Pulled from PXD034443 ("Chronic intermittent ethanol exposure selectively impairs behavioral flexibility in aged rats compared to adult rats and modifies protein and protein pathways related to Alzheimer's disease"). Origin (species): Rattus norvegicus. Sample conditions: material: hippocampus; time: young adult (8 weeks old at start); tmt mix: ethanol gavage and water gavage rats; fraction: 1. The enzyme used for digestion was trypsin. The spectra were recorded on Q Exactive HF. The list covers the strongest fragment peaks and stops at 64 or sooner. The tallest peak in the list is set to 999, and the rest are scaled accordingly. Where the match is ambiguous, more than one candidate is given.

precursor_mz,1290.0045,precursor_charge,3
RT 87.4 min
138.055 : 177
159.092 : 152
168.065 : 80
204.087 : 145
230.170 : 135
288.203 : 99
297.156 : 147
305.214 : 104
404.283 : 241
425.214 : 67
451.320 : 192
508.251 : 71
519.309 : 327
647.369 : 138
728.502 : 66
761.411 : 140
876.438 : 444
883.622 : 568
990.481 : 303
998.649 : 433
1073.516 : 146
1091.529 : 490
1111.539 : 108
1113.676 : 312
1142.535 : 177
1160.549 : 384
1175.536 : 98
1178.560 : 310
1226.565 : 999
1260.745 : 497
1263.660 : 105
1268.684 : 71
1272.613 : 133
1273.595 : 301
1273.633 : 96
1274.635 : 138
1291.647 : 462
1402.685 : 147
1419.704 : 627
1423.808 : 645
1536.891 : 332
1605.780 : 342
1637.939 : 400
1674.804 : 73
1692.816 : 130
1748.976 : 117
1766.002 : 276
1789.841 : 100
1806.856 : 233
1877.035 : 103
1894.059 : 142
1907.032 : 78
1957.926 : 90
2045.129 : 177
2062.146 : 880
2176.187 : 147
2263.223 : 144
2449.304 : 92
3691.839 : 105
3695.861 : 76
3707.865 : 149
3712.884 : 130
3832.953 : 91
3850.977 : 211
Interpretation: [TMTpro]-VDQNDNTSLQWSNPAQQTLYFDDK[TMTpro]K[TMTpro] [almost certain]
Modifications: a TMTpro tag on the N-terminus, a TMTpro tag on K24 and a TMTpro tag on K25
Formula: C152[13C]21H266N38[15N]6O55
Precursor mass error: +0.5 ppm
Matched intensity: 76%
Protein match: Cell adhesion molecule 2 (Cadm2, Q1WIM2)
Protein positions: 46-70
Organism: Rattus norvegicus
Observed mass: 3866.992 Da
Order not shown by the fragments: P14-A15
Peak annotations: imm. W at 159.092 | int. PAQ at 297.156 | whole tag at 305.214 | b1 at 404.283 | int. PAQQ at 425.214 | y1 at 451.320 | b2 at 519.309 | b3 at 647.369 | b4 at 761.411 | b5 at 876.438 | y2 at 883.622 | b6 at 990.481 | y3 at 998.649 | b7-18 at 1073.516 | b7 at 1091.529 | y4 at 1113.676 | b8-18 at 1160.549 | b8 at 1178.560 | y5 at 1260.745 | b9-18 at 1273.633 | b9-18 iso1 at 1274.635 | b9 at 1291.647 | b10-17 at 1402.685 | b10 at 1419.704 | y6 at 1423.808 | y7 at 1536.891 | b11 at 1605.780 | y8 at 1637.939 | b12-18 at 1674.804 | b12 at 1692.816 | y9-17 at 1748.976 | y9 at 1766.002 | b13-17 at 1789.841 | b13 at 1806.856 | y10-17 at 1877.035 | y10 at 1894.059 | b15-17 at 1957.926 | y12-17 at 2045.129 | y12 at 2062.146 | y13 at 2176.187 | y14 at 2263.223 | y15 at 2449.304